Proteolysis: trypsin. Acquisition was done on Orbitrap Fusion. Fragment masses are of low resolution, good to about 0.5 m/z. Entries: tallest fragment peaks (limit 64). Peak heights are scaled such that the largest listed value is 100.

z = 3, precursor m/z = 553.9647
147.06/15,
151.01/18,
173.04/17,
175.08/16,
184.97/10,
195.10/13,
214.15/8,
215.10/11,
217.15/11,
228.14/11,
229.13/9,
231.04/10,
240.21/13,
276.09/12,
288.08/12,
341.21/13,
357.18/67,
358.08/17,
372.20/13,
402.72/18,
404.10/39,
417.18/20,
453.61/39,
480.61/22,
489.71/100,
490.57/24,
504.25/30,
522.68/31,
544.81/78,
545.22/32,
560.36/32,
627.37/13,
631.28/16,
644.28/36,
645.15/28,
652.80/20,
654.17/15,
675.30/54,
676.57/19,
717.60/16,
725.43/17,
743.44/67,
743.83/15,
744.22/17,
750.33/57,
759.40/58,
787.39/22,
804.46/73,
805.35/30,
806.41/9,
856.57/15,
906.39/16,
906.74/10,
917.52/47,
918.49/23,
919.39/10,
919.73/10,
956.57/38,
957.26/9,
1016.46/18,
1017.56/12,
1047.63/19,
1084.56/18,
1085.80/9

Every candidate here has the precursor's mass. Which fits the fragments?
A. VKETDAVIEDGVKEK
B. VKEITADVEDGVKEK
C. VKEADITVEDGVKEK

A, i.e. VKETDAVIEDGVKEK. Matches (b and y ions) = 16 for A, 12 for B and 12 for C.

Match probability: 99%
Ions assigned: 147.06 y1; 276.09 y2; 404.10 y3; 560.36 y5; 675.30 y6; 804.46 y7; 402.72 y7^2+; 917.52 y8; 1016.46 y9; 652.80 y12^2+; 228.14 b2; 357.18 b3; 644.28 b6; 743.44 b7; 372.20 b7^2+; 856.57 b8; 787.39 y7-NH3; 358.08 b3 isotope; 805.35 y7 isotope; 918.49 y8 isotope; 1017.56 y9 isotope